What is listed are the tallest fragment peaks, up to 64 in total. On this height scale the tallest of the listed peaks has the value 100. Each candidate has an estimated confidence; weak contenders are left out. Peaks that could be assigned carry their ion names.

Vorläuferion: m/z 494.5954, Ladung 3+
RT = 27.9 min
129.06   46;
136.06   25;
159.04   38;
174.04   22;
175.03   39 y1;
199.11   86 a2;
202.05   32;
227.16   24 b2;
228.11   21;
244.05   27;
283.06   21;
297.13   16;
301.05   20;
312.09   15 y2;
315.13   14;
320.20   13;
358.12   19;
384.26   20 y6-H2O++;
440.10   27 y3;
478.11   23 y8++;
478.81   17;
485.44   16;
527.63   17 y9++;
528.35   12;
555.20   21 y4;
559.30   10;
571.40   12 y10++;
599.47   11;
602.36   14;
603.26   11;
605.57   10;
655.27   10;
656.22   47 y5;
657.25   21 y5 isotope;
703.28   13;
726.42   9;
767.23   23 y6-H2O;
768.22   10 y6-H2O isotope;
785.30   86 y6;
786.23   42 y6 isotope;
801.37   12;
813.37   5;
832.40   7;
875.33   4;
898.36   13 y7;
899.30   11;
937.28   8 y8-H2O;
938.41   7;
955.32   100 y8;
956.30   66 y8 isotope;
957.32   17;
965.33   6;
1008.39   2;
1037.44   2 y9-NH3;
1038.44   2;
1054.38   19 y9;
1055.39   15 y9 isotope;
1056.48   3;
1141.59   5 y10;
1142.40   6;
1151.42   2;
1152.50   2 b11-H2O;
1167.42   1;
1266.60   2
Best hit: ILNSVGIETDQHR (99%)
PTMs: none; Elemental formula: C62H104N20O22; Mass error: +0.7 ppm; Observed mass: 1480.764 Da; Order not shown by the fragments: none

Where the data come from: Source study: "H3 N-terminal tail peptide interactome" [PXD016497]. The sample is from Xenopus laevis. Digest: trypsin. Spectra from Orbitrap Fusion, fragmentation method HCD. Low-resolution MS/MS; allow 0.5 m/z on fragment masses.